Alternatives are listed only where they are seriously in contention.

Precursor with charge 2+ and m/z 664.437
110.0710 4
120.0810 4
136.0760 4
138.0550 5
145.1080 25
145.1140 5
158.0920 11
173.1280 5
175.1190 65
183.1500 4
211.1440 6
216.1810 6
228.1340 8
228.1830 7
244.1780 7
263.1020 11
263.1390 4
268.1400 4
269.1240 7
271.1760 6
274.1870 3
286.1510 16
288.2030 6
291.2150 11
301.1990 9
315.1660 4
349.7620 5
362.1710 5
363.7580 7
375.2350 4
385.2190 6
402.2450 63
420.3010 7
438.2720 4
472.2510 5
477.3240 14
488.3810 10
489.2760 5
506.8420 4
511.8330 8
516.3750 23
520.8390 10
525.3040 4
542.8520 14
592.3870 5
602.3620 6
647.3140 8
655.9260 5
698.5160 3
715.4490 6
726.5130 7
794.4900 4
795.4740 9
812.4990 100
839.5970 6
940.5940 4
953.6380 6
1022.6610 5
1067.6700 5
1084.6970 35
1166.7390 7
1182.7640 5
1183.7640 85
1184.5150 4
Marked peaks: y1 175.1190, y2 288.2030, y3 375.2350, y4 489.2760, y5 602.3620, y6 715.4490, y7 812.4990, y8 1084.6970, y8++ 542.8520, b1 244.1780, b2 516.3750, b4 726.5130, b4++ 363.7580, b5 839.5970, b5++ 420.3010, b6 953.6380, b6++ 477.3240, b7++ 520.8390, y1-NH3 158.0920, y2-NH3 271.1760, y4-NH3 472.2510, y7-H2O 794.4900, y7-NH3 795.4740, y8-NH3 1067.6700, b7-H2O 1022.6610, b7-H2O++ 511.8330, a1 216.1810, a2 488.3810, a4 698.5160, parent-NH3++ 655.9260, int(PL-CO) 183.1500, int(PL) 211.1440, int(LN) 228.1340, int(LNS) 315.1660, int(PLLN) 438.2720, int(PLLNS) 525.3040, whole tag 145.1080
Best candidate: (itraq4)-VK(itraq4)PLLNSIR
ID confidence: secure, 99%
Runners-up: none
Modifications: an iTRAQ 4-plex tag on the N-terminus and an iTRAQ 4-plex tag on K2
Elemental formula: C55[13C]6H110N16[15N]2O14
Calculated monoisotopic mass: 1326.8591 Da
Bond coverage: 8 of 8
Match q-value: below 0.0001
Species: Mus musculus
Residues whose order the peaks leave open: none

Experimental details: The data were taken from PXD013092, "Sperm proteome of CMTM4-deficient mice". Sample: Mus musculus. Experimental condition: material: sperm; itraq mix: Cmtm4 knockout and wild type. The proteins were cleaved with trypsin. These spectra were measured on Q Exactive.